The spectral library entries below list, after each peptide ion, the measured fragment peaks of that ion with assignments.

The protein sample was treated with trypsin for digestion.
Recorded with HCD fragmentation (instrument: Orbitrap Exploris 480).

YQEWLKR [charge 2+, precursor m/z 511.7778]
101.071	1	immonium Q
119.050	2	?
129.103	8	?
130.066	1	?
130.087	1	?
136.077	85	immonium Y
136.087	1	?
147.045	2	?
147.114	2	?
159.093	6	immonium W
164.070	1	?
175.101	1	?
175.120	18	y1
181.063	2	?
181.098	34	?
202.088	1	?
230.115	1	int(QE-CO)
247.108	1	?
258.078	2	?
258.110	2	int(QE)
264.135	3	a2
272.177	1	?
275.104	11	b2-NH3
286.188	2	y2-NH3
292.131	26	b2
301.696	2	y4^2
303.216	8	y2
316.132	1	int(EW)
351.171	2	?
357.209	2	y5-H2O^2
366.216	2	y5^2
399.274	2	y3-NH3
404.149	1	b3-NH3
412.236	2	?
416.302	11	y3
421.173	8	b3
421.241	16	y6-H2O^2
421.734	24	y6-NH3^2
427.165	2	?
428.228	2	?
430.247	10	y6^2
480.755	2	?
485.748	2	?
493.287	1	?
494.259	25	?
494.350	1	?
502.770	2	p-H2O^2
503.270	3	p-NH3^2
579.255	1	?
585.354	2	y4-NH3
602.381	36	y4
607.256	2	b4
614.306	4	?
696.393	2	?
713.414	5	y5-H2O
714.397	6	y5-NH3
715.411	1	?
731.424	100	y5
735.392	2	?
745.408	1	?
841.481	2	y6-H2O
842.461	16	y6-NH3
859.486	22	y6
870.460	3	?
ID confidence: 99%

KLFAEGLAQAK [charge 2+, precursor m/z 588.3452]
101.072	7	immonium Q
101.108	8	a1
103.836	3	?
110.072	5	?
120.081	13	immonium F
129.103	100	y1-H2O
130.088	5	y1-NH3
136.077	3	?
143.119	3	?
147.114	13	y1
175.121	7	?
195.090	4	?
197.165	10	?
200.105	3	int(AQ)
201.126	3	y2-NH3
215.140	2	?
216.100	6	?
218.151	13	y2
219.115	3	int(FA)
224.177	5	b2-H2O
225.162	5	b2-NH3
231.152	5	?
242.157	3	?
242.186	11	b2
328.202	4	y3-H2O
329.186	5	y3-NH3
346.214	5	y3
371.194	3	int(AEGL)
371.248	5	b3-H2O
389.260	7	b3
417.249	12	y4
460.295	3	b4
490.273	2	?
492.745	3	?
518.266	3	?
529.284	6	?
530.333	4	y5
567.343	3	?
569.817	3	?
570.304	6	?
571.300	7	?
578.821	7	?
579.329	8	?
579.831	13	p-NH3^2
630.322	3	?
646.344	2	?
716.398	19	y7
717.390	6	?
731.413	5	?
759.445	6	b7
787.435	27	y8
830.483	7	b8
846.441	7	?
847.471	4	?
874.437	2	?
887.395	3	?
934.505	74	y9
958.549	6	b9
959.539	5	?
965.547	3	?
1029.585	4	b10
1030.576	3	?
1047.588	31	y10
1057.576	4	?
ID confidence: 99%

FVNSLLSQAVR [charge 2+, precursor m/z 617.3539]
109.733	4	?
110.072	2	?
120.081	66	immonium F
129.103	7	?
133.062	2	?
136.077	2	?
147.114	2	?
173.130	2	int(SL-CO)
174.088	2	int(NS-CO)
175.120	11	y1
199.147	3	?
201.125	2	int(SL)
202.084	6	int(NS)
213.162	2	?
214.121	4	int(VN)
219.151	75	a2
244.096	2	?
247.145	25	b2
274.190	3	y2
283.144	2	?
297.159	4	int(NSL-H2O)
315.169	6	int(NSL)
315.210	2	?
330.185	3	?
345.225	5	y3
355.971	2	?
358.214	3	?
361.188	9	b3
362.187	2	?
369.217	2	?
403.199	2	?
411.225	2	?
428.258	3	y8-H2O^2
429.254	2	?
430.209	8	b4-H2O
448.220	5	b4
462.235	2	?
473.287	8	y4
485.279	4	y9-H2O^2
515.307	2	?
516.289	3	?
543.301	5	b5-H2O
560.319	42	y5
561.315	10	?
639.874	6	?
656.388	2	?
673.403	77	y6
740.441	2	?
786.487	30	y7
796.450	2	?
819.505	4	?
821.409	4	?
825.951	4	?
873.519	35	y8
883.508	3	?
918.571	2	?
969.550	6	y9-H2O
970.542	12	y9-NH3
987.297	3	?
987.563	100	y9
987.834	3	?
989.596	3	?
1086.634	6	y10
1097.600	4	?
ID confidence: 99%

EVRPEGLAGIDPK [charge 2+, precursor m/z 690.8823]
104.054	2	?
116.686	2	?
126.394	2	?
126.404	3	?
126.515	2	?
129.103	16	y1-H2O
130.087	3	y1-NH3
147.114	11	y1
161.257	2	?
186.125	3	?
201.125	2	a2
204.136	9	?
226.157	11	y2-H2O
244.138	2	?
244.167	95	y2
247.077	3	?
269.126	2	?
275.175	2	?
332.197	5	?
342.850	2	?
359.197	3	y3
380.158	2	?
385.223	5	b3
391.755	2	?
421.199	3	?
469.724	16	?
518.255	12	?
543.289	4	?
554.322	10	?
576.316	5	?
583.288	2	?
600.320	10	?
601.297	2	?
611.325	4	b5
626.361	8	y12^2
669.411	6	?
681.884	6	p-H2O^2
682.393	9	?
682.891	11	?
686.420	2	?
713.403	2	?
753.394	3	?
754.500	4	?
782.493	15	?
839.509	10	?
841.389	8	?
909.486	5	b9
938.442	14	?
994.574	4	?
996.559	3	?
1008.560	4	?
1009.579	3	?
1022.583	7	?
1035.500	7	?
1050.615	7	?
1065.620	4	?
1107.636	3	?
1119.587	5	b11-H2O
1136.542	2	?
1137.597	100	b11
1150.671	6	?
1178.673	5	?
1235.693	4	?
1253.702	3	?
ID confidence: 99%

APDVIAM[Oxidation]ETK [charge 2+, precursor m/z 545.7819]
101.072	18	?
102.055	16	immonium E
104.053	20	immonium M
110.072	46	?
120.082	43	?
129.103	97	y1-H2O
130.087	24	y1-NH3
136.077	38	?
141.103	56	a2
143.119	48	?
147.114	54	y1
157.135	23	?
169.098	34	b2
171.114	22	?
175.121	40	?
183.078	35	?
186.125	20	?
200.104	63	?
201.126	16	?
213.088	79	?
214.119	23	?
215.140	16	?
219.151	43	?
242.151	41	?
248.163	16	y2
267.112	19	?
284.126	55	b3
288.205	20	?
312.158	39	int(PDV)
332.168	28	int(IAM[Oxidation])
341.221	44	?
355.200	51	a4
383.196	17	b4
384.198	19	?
478.261	38	b5-H2O
510.258	98	y9^2
531.276	25	?
536.776	22	p-H2O^2
575.305	42	?
595.278	87	y5
606.287	28	?
607.296	39	?
644.359	35	?
662.311	17	?
676.346	100	?
708.363	96	y6
710.855	28	?
734.356	41	?
735.350	52	?
761.423	19	?
776.385	17	?
777.368	69	?
778.385	33	?
789.444	21	?
807.433	44	y7
825.428	21	?
831.434	19	?
843.421	47	?
848.434	46	?
858.461	54	y8-CH4SO
890.461	72	?
922.466	86	y8
990.538	41	?
991.521	18	?
ID confidence: 99%